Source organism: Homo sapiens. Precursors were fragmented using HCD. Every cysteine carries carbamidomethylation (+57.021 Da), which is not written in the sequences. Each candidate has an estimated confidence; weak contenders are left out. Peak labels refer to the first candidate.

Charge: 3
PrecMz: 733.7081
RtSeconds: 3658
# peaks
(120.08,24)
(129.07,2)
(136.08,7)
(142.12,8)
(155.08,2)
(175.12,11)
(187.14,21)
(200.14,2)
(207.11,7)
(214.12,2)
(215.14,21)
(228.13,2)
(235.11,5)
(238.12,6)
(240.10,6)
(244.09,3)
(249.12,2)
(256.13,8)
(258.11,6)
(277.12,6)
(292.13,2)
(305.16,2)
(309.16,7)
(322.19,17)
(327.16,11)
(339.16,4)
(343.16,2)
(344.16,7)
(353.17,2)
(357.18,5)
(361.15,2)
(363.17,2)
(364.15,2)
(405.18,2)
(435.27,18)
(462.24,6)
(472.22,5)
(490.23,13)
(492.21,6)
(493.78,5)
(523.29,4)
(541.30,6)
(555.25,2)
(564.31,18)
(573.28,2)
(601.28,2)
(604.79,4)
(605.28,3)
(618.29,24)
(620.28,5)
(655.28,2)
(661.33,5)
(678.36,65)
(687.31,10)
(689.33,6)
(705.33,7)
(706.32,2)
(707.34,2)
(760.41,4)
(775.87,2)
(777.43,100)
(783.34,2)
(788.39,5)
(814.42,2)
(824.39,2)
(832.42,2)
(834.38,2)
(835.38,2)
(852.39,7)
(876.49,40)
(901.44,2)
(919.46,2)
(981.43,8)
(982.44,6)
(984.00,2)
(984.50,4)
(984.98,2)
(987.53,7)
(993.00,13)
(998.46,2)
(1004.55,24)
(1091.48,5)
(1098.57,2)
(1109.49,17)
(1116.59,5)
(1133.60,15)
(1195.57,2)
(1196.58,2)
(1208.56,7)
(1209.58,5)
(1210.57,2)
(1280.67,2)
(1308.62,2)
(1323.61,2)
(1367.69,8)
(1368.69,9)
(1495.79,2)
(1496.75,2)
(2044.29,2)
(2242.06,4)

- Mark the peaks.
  {"777.43": "y6", "678.36": "y5", "876.49": "y7", "1004.55": "y8", "120.08": "immonium F", "618.29": "int PGTAYQ", "187.14": "a2", "215.14": "b2", "435.27": "y3", "564.31": "y4", "322.19": "y2", "1133.60": "y9", "993.00": "y17^2", "490.23": "int PGTAY", "175.12": "y1", "327.16": "int PGTA", "1368.69": "y11 13C", "1367.69": "y11", "256.13": "int TPG", "207.11": "int AY-CO", "136.08": "immonium Y", "987.53": "y8-NH3", "258.11": "int EQ", "541.30": "b6", "492.21": "int QSFE", "240.10": "int EQ-H2O", "277.12": "int FE", "238.12": "int TPG-H2O", "357.18": "int EQV", "661.33": "y5-NH3", "235.11": "int AY", "493.78": "y8-H2O^2", "760.41": "y6-NH3", "523.29": "b6-H2O", "984.50": "y17-H2O^2 13C", "339.16": "int EQV-H2O", "244.09": "int NE", "1323.61": "b12", "249.12": "int FE-CO", "364.15": "int SFE", "984.00": "y17-H2O^2", "292.13": "int YQ", "901.44": "b9-H2O", "814.42": "b8-H2O", "405.18": "int FEQ", "919.46": "b9", "1280.67": "y10", "305.16": "y2-NH3", "343.16": "int VNE", "832.42": "b8", "1196.58": "b11 13C", "155.08": "int PG", "363.17": "int AYQ", "200.14": "int QV-CO", "1195.57": "b11", "228.13": "int QV", "214.12": "int VN"}

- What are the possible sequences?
  ITPGTAYQSFEQVVNELFR (almost certain, 99%)

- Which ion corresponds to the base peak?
  The identity of the m/z 777.43 peak is y6: the last 6 residues (VNELFR), charge 1+.

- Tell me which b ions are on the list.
  b2, b6, b8, b9, b11 and b12.

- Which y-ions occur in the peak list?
  y1, y2, y3, y4, y5, y6, y7, y8, y9, y10, y11 and y17.

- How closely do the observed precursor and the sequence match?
  The theoretical value, m/z 733.7075, yields a relative error of +0.8 ppm.